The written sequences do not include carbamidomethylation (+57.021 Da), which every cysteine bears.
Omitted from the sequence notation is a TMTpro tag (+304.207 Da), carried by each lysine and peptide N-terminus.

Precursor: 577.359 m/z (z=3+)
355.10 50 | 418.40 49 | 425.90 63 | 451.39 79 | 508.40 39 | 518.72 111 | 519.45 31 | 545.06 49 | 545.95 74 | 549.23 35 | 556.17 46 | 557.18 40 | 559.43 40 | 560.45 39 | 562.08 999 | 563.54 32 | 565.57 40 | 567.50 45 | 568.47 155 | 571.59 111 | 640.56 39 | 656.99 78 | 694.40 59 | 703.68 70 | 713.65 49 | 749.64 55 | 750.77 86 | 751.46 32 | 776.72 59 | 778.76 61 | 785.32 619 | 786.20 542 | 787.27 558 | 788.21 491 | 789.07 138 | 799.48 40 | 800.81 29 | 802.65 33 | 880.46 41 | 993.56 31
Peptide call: LKGENEK
Confidence in the match: high, 90%
Mods: only the fixed ones | Formula: C58[13C]21H135N13[15N]6O22 | Monoisotopic mass: 1729.0556 Da | Share of listed intensity explained: 11% | Neutral mass: 1729.055 Da | Order not shown by the fragments: G3-E4, N5-E6
Assigned peaks: 451.39 = y1; 694.40 = y3; 880.46 = y5; 656.99 = y6++; 418.40 = b1; 518.72 = b4++; 640.56 = b6++; 571.59 = p-H2O+++

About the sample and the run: Sample species: Rattus norvegicus. Experimental condition: material: neurointermediate lobe of pituitary; strain: Sprague Dawley; fraction: 10. Protein digestion was performed with trypsin. MS/MS on Orbitrap Fusion Lumos, fragmentation by CID. Fragment m/z values are accurate only to about 0.5.